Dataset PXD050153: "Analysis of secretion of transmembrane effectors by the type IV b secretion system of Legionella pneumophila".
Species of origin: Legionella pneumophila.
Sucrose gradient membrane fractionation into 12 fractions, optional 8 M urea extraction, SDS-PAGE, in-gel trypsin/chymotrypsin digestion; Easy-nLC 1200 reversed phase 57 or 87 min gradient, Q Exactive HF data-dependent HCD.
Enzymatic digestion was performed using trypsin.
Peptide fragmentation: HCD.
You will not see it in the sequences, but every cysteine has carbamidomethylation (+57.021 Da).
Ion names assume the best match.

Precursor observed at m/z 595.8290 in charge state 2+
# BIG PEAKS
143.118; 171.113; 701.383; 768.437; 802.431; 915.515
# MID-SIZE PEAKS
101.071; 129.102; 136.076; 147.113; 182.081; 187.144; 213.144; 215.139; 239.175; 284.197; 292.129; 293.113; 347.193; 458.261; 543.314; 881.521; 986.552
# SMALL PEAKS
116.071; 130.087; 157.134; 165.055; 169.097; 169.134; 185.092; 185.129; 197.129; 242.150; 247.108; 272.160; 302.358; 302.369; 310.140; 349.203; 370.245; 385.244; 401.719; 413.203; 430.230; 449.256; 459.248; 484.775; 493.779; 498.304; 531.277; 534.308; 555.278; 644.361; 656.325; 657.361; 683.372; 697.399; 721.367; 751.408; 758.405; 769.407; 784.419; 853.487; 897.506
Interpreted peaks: {"182.081": "y1+ +Y", "310.140": "y2+ +Q", "370.245": "b4+", "498.304": "b5+ +Q", "697.399": "b7+ +QA", "349.203": "b7++", "768.437": "b8+ +A", "881.521": "b9+ +I", "292.129": "y2-H2O+", "293.113": "y2-NH3+", "751.408": "b8-NH3+", "101.071": "Q immonium", "136.076": "Y immonium"}
Candidate: KAVAQQAAIQY
Chance of being right: 0.90
Modifications: none; Chemical formula: C53H87N15O16; Calculated monoisotopic mass: 1189.6455 Da; Precursor mass error: -1.7 ppm; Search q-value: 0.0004; Cleavage: one end was not made by the enzyme; Order taken from the database: K1-A4, Q6-A7